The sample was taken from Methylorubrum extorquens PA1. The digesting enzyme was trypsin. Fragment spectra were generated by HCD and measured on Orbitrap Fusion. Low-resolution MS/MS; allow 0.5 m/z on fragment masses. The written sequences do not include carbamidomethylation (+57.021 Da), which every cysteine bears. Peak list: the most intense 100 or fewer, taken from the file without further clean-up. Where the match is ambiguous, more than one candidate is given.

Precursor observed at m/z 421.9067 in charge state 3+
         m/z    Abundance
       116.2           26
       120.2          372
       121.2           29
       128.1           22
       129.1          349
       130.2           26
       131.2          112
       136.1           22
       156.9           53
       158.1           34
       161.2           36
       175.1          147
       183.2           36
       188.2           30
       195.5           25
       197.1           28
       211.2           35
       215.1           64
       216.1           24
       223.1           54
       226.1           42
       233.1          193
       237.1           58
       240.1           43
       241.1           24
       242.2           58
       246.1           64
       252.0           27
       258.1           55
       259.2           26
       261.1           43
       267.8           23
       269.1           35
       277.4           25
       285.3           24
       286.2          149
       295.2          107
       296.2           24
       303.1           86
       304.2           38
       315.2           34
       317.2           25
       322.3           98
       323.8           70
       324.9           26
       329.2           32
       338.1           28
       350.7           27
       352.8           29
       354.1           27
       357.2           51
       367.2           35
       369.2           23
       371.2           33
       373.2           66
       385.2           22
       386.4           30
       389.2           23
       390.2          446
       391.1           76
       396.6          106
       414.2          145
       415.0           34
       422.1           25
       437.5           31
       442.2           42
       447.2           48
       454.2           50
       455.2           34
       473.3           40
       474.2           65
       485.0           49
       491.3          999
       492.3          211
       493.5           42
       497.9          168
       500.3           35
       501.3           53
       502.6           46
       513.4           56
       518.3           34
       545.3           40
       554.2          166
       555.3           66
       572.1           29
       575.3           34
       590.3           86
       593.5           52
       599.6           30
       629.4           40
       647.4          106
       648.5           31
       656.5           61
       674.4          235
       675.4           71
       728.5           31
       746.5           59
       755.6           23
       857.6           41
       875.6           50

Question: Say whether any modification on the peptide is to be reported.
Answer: No, none to report.

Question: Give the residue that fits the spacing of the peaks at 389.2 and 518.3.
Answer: The interval measures 129.1 and matches glutamate (E), residue mass 129.0.

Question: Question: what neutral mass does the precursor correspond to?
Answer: The calculation (m/z − 1.00728) × 3 returns 1262.698 Da.

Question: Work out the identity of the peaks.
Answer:
ion	m/z
y4	491.3
y3	390.2
immonium F	120.2
b6	674.4
y4 isotope	492.3
a2	233.1
y2-NH3	286.2
y1	175.1
b2++	131.2
y6	647.4
y5	590.3
y2	303.1
y3 isotope	391.1
b6 isotope	675.4
b4	518.3
y6 isotope	648.5
b3	389.2

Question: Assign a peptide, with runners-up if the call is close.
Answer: {"FLKEVGVTSQR": "99%"}

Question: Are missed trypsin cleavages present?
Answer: 1 missed: after K3.

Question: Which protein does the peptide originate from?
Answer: Uncharacterized protein (BK022_09785, A0A1S1P1E4), residues 13 to 23.

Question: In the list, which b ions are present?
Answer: b2, b3, b4 and b6.

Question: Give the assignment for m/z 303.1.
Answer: The peak at m/z 303.1 is assigned to y2, which represents the last 2 residues (QR), charge 1+.